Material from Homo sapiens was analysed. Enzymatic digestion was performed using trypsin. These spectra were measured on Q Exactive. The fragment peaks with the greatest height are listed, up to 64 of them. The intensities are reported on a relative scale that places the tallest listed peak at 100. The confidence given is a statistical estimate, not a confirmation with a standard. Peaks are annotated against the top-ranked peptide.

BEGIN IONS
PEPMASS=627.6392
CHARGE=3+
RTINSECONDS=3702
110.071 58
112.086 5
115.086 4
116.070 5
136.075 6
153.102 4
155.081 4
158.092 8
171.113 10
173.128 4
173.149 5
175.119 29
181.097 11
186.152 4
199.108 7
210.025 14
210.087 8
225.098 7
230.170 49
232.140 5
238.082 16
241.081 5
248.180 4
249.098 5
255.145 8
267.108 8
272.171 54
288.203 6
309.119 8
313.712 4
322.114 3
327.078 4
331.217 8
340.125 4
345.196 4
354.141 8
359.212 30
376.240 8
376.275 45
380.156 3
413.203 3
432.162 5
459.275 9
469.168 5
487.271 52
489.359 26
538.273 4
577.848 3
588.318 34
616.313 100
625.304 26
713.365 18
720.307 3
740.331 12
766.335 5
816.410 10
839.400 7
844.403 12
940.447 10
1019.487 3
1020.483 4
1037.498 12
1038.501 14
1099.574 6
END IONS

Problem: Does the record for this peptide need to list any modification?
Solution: Yes. Present: a TMT 6/10/11-plex tag on the N-terminus.

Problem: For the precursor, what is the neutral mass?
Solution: 1879.896 Da, calculated as (m/z − 1.00728) × 3.

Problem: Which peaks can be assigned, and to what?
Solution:
  175.119 y1
  272.171 y2
  538.273 y4
  625.304 y5
  740.331 y6
  839.400 y7
  940.447 y8
  1037.498 y9
  359.212 b1
  487.271 b2
  616.313 b3
  713.365 b4
  844.403 b5
  158.092 y1-NH3
  255.145 y2-NH3
  1019.487 y9-H2O
  331.217 a1
  459.275 a2
  588.318 a3
  816.410 a5
  171.113 int PT-CO
  181.097 int PT-H2O
  199.108 int PT
  225.098 int SH
  249.098 int HE-H2O
  267.108 int HE
  322.114 int DSH-H2O
  340.125 int DSH
  354.141 int SHE
  413.203 int PTVD
  469.168 int DSHE
  110.071 imm H
  112.086 imm R-NH3
  230.170 whole tag
  1020.483 y9-H2O+i
  1038.501 y9+i

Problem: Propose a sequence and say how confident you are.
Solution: (+229.16)-EQEPMPTVDSHEPR [99%]

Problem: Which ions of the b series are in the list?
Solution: b1, b2, b3, b4 and b5.